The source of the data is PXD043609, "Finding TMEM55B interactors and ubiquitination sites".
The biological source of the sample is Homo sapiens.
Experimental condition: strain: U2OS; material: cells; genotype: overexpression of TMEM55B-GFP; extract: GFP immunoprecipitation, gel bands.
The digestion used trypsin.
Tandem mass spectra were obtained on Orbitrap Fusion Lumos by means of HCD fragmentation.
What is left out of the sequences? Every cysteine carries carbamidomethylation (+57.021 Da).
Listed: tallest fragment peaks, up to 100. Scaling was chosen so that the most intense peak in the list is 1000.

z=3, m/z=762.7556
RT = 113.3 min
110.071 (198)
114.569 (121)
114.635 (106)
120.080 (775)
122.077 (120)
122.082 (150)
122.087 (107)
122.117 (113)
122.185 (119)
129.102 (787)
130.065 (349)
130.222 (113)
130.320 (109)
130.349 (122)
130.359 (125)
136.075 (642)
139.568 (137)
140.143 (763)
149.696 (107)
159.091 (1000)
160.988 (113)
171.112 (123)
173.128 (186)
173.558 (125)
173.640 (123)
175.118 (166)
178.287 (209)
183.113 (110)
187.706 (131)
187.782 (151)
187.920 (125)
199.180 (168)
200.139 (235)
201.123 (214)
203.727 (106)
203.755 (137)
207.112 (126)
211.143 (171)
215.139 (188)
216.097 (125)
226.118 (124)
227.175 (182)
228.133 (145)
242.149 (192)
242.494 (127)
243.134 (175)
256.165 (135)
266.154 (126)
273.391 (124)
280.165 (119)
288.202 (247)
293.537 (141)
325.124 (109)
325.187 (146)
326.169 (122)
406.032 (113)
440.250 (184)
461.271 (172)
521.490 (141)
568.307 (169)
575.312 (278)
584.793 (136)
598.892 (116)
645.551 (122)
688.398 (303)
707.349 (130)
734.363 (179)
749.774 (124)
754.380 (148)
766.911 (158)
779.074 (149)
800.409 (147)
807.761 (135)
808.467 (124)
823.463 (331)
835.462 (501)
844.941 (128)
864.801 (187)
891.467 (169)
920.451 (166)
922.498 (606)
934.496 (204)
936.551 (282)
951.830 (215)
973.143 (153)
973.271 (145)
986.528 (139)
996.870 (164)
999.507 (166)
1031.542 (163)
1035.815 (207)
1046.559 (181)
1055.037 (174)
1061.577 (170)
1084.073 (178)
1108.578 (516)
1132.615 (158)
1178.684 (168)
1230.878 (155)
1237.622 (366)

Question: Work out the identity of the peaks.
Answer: 461.271 (y(4)); 575.312 (y(5) +N); 688.398 (y(6) +I); 835.462 (y(7) +F); 922.498 (y(8) +S); 1108.578 (y(9) +W); 1237.622 (y(10) +E); 256.165 (b(3) +VGV); 823.463 (b(8)); 936.551 (b(9) +L); 1178.684 (b(11) +LE); 122.087 (y(2)-NH3^2); 129.102 (a(2)); 440.250 (int(PTIQ)); 568.307 (int(PTIQQ)); 120.080 (imm. F); 159.091 (imm. W)

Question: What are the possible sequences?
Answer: VGVPTIQQLLEWSFINSNLK (confidence 99%)